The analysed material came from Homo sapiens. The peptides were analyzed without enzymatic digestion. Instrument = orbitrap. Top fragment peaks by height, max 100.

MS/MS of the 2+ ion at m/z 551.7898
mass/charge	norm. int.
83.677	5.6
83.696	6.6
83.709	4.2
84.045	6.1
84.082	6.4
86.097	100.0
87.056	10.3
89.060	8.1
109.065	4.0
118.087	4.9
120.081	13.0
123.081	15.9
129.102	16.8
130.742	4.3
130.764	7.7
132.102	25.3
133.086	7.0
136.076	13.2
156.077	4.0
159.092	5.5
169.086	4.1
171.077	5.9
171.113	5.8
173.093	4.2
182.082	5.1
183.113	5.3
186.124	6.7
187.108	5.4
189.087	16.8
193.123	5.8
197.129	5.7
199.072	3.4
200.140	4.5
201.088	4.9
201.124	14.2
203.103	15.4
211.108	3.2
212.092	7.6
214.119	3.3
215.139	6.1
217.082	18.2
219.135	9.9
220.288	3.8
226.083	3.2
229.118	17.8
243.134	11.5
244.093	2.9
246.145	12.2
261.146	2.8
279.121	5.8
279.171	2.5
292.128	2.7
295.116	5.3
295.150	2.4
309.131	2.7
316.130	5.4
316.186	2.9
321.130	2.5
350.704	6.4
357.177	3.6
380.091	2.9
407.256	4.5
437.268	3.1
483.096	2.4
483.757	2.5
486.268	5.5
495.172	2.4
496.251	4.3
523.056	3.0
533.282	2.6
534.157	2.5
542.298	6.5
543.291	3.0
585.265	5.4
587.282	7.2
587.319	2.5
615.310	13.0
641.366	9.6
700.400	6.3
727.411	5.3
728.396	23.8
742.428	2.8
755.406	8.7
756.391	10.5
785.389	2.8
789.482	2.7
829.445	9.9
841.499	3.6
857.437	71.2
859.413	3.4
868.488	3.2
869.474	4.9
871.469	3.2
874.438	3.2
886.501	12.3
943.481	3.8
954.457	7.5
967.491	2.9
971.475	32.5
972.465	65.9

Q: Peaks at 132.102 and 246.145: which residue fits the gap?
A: The step is 114.043; asparagine (N) has residue mass 114.043 and matches it.

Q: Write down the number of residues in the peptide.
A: 9 residues.

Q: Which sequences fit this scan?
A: SEIRELENI
Confidence: very high

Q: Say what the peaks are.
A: 86.10 -> imm(L/I); 857.44 -> b7; 971.48 -> b8; 132.10 -> y1; 728.40 -> b6; 217.08 -> b2; 229.12 -> y2-NH3; 189.09 -> a2; 615.31 -> b5; 886.50 -> y7; 246.15 -> y2; 243.13 -> int. EI; 756.39 -> y6-NH3; 87.06 -> imm(N); 829.45 -> a7; 755.41 -> y6-H2O; 954.46 -> b8-NH3; 700.40 -> a6; 84.05 -> imm(E-H2O); 215.14 -> int. EI-CO; 486.27 -> b4; 869.47 -> y7-NH3; 943.48 -> a8; 357.18 -> y3-H2O; 199.07 -> b2-H2O; 868.49 -> y7-H2O; 226.08 -> int. EN-H2O; 244.09 -> int. EN; 587.32 -> a5

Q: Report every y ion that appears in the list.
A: y1, y2 and y7.

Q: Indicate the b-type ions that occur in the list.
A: b2, b4, b5, b6, b7 and b8.